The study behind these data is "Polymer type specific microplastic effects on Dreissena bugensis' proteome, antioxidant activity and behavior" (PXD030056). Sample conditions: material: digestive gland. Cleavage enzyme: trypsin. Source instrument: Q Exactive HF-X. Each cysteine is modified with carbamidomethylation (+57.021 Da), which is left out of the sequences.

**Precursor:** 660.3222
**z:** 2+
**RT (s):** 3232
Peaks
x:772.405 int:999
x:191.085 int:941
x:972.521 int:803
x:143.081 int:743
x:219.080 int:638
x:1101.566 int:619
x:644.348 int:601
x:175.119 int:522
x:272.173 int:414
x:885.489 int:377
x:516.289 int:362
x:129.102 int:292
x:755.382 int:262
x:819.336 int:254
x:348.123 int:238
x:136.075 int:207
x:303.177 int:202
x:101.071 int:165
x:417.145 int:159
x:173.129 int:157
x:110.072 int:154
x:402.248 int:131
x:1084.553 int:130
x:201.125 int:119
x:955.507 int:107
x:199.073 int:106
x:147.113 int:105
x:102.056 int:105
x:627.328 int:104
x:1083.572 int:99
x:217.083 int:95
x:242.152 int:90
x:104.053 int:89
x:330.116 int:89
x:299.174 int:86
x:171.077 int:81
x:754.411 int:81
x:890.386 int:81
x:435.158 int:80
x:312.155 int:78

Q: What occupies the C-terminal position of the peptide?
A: R, that is, arginine.

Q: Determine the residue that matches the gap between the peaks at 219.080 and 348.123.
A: Measured gap 129.043 versus residue mass 129.043: a match to glutamate (E).

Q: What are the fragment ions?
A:
101.071,immonium Q
102.056,immonium E
104.053,immonium M
173.129,int SL-CO
175.119,y1
191.085,a2
199.073,int ES-H2O
201.125,int SL
217.083,int ES
219.080,b2
242.152,int LQ
303.177,y2
330.116,b3-H2O
348.123,b3
402.248,y3
417.145,b4-H2O
435.158,b4
516.289,y4
627.328,y5-NH3
644.348,y5
755.382,y6-NH3
772.405,y6
885.489,y7
972.521,y8
1101.566,y9

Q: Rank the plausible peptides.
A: SMESLQQNVQR [0.99]

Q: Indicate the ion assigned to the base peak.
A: m/z 772.405 is due to y6, that is, the last 6 residues (QQNVQR), charge 1+.

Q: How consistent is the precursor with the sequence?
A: Theoretical m/z = 660.3223, thus error = -0.1 ppm.